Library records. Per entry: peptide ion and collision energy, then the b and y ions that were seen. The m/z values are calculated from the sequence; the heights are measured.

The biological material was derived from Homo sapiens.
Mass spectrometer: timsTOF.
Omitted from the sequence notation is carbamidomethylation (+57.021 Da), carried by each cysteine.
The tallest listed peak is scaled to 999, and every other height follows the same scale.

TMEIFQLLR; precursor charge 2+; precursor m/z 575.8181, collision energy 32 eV
529.3456 (300) (y4)
676.4141 (910) (y5)
750.3491 (588) (b6)
789.4981 (699) (y6)
918.5407 (999) (y7)

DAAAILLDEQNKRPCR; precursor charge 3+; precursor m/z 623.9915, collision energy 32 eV
258.1085 (555) (b3)
329.1456 (434) (b4)
442.2296 (519) (b5)
479.7536 (474) (y7^2+)
555.3137 (247) (b6)
601.7884 (510) (y9^2+)
658.3304 (484) (y10^2+)
714.8724 (620) (y11^2+)
771.4145 (540) (y12^2+)
806.9330 (999) (y13^2+)
842.4516 (409) (y14^2+)

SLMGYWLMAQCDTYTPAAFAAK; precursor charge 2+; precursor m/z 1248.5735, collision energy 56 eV
552.2487 (226) (b5)
675.3824 (999) (y7)
738.3279 (306) (b6)
776.4301 (879) (y8)
851.4120 (133) (b7)
1315.5988 (679) (y12)

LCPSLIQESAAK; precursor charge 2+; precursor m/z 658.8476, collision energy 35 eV
274.1220 (413) (b2)
376.2191 (318) (y4)
458.2068 (458) (b4)
505.2617 (424) (y5)
571.2908 (575) (b5)
633.3203 (642) (y6)
746.4043 (290) (y7)
859.4883 (352) (y8)
941.4761 (223) (b8)
946.5204 (497) (y9)
1043.5731 (999) (y10)
1203.6038 (340) (y11)

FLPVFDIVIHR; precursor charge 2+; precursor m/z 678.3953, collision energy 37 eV
425.2619 (411) (y3)
524.3303 (166) (y4)
637.4144 (342) (y5)
752.4413 (999) (y6)
899.5098 (828) (y7)
998.5782 (285) (y8)
1095.6310 (394) (y9)

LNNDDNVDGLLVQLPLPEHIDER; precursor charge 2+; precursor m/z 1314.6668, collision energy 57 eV
304.1616 (579) (y2)
785.3424 (999) (b7)
895.4268 (789) (y7)
900.3694 (382) (b8)
1070.4749 (271) (b10)
1105.5636 (752) (y9)
1183.5590 (542) (b11)
1218.6477 (617) (y10)
1346.7063 (925) (y11)

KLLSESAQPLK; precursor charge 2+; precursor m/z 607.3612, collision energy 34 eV
357.2496 (801) (y3)
556.3453 (720) (y5)
643.3774 (558) (y6)
772.4199 (987) (y7)
859.4520 (953) (y8)
972.5360 (999) (y9)
1085.6201 (279) (y10)

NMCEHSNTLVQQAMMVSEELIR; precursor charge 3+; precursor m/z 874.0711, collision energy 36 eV
487.6764 (470) (b8^2+)
530.3297 (455) (y4)
544.2184 (328) (b9^2+)
593.7526 (671) (b10^2+)
657.7819 (581) (b11^2+)
659.3723 (999) (y5)
721.8112 (537) (b12^2+)
746.4043 (485) (y6)
757.3298 (462) (b13^2+)
845.4727 (291) (y7)
874.4577 (842) (y15^2+)
888.3702 (686) (b15^2+)
937.9044 (679) (b16^2+)
976.5132 (790) (y8)
1043.5247 (544) (y18^2+)
1107.5537 (157) (y9)
1178.5908 (373) (y10)
1186.4979 (365) (b10)
1306.6494 (209) (y11)
1434.7080 (313) (y12)
1533.7764 (529) (y13)